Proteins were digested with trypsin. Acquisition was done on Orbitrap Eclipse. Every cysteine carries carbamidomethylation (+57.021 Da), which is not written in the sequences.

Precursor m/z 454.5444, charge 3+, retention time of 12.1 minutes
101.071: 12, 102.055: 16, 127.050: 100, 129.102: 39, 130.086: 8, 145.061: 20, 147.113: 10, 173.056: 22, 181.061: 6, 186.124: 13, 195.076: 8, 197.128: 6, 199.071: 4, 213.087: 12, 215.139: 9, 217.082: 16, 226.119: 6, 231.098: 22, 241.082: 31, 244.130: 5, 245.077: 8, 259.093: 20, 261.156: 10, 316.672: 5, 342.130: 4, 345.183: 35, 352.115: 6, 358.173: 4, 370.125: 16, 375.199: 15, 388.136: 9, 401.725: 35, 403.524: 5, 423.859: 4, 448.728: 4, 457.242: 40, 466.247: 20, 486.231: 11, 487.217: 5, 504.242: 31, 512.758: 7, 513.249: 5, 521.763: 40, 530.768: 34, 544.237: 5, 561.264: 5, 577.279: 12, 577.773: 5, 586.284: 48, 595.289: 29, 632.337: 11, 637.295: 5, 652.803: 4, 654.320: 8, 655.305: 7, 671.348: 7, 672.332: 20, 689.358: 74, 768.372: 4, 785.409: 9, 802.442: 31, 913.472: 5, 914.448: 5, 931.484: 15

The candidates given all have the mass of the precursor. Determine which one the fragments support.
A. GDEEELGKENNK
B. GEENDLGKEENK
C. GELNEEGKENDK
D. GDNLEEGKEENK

Option: A; peptide: GDEEELGKENNK. b and y ions matched to peaks: 16 for A, 3 for B, 2 for C and 5 for D.

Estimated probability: 99%
Ions assigned:
* 689.358 = y6
* 586.284 = y10-18(2+)
* 457.242 = y8-18(2+)
* 521.763 = y9-18(2+)
* 129.102 = y1-18
* 401.725 = y7(2+)
* 345.183 = y6(2+)
* 530.768 = y9(2+)
* 504.242 = y4
* 241.082 = int EE-18
* 802.442 = y7
* 595.289 = y10(2+)
* 173.056 = b2
* 231.098 = int EE-28
* 466.247 = y8(2+)
* 259.093 = int EE
* 145.061 = a2
* 672.332 = y6-17
* 217.082 = int DE-28
* 102.055 = imm(E)
* 370.125 = int EEE-18
* 375.199 = y3
* 931.484 = y8
* 186.124 = int GK
* 632.337 = y5
* 486.231 = y4-18
* 147.113 = y1
* 261.156 = y2
* 388.136 = int EEE
* 785.409 = y7-17
* 245.077 = int DE
* 130.086 = y1-17
* 671.348 = y6-18
* 913.472 = y8-18
* 316.672 = y5(2+)
* 244.130 = y2-17
* 487.217 = y4-17
* 652.803 = y11(2+)
* 358.173 = y3-17